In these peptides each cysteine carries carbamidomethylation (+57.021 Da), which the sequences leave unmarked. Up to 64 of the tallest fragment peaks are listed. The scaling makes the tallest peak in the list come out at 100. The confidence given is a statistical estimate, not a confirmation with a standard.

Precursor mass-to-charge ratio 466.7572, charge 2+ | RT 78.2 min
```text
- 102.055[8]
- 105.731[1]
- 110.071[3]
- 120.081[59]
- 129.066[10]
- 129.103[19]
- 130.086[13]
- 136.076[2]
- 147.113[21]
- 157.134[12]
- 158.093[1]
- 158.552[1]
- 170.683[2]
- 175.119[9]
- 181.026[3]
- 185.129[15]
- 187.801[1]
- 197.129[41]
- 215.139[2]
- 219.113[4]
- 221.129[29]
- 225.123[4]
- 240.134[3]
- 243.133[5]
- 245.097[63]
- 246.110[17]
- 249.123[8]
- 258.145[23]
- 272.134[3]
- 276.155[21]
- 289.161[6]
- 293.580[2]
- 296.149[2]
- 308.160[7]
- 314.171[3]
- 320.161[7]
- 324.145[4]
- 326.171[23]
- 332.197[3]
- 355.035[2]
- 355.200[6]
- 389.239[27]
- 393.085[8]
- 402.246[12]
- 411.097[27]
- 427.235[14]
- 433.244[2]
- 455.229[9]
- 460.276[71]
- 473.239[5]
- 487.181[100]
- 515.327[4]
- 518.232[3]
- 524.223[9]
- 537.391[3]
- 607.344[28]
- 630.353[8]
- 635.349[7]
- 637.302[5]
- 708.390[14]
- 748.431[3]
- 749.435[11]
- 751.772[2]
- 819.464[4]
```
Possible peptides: {"(pyro)-QITFALEK": 0.99}
Formula: C44H69N9O13 | Monoisotopic mass: 931.5015 Da | Share of listed intensity explained: 57% | Bonds covered: 6 of 7 | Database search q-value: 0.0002
Identified fragments: 147.11 (y1), 276.16 (y2), 389.24 (y3), 460.28 (y4), 607.34 (y5), 708.39 (y6), 225.12 (b2), 326.17 (b3), 473.24 (b4), 129.10 (y1-H2O), 130.09 (y1-NH3), 258.15 (y2-H2O), 308.16 (b3-H2O), 455.23 (b4-H2O), 197.13 (a2), 157.13 (internal AL-CO), 185.13 (internal AL), 215.14 (internal IT), 219.11 (internal FA), 221.13 (internal TF-CO), 243.13 (internal LE), 249.12 (internal TF), 314.17 (internal ALE), 320.16 (internal TFA), 332.20 (internal FAL), 433.24 (internal ITFA), 102.06 (immonium E), 120.08 (immonium F)

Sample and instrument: Material from Drosophila melanogaster was analysed. The digesting enzyme was trypsin. Source instrument: Q Exactive.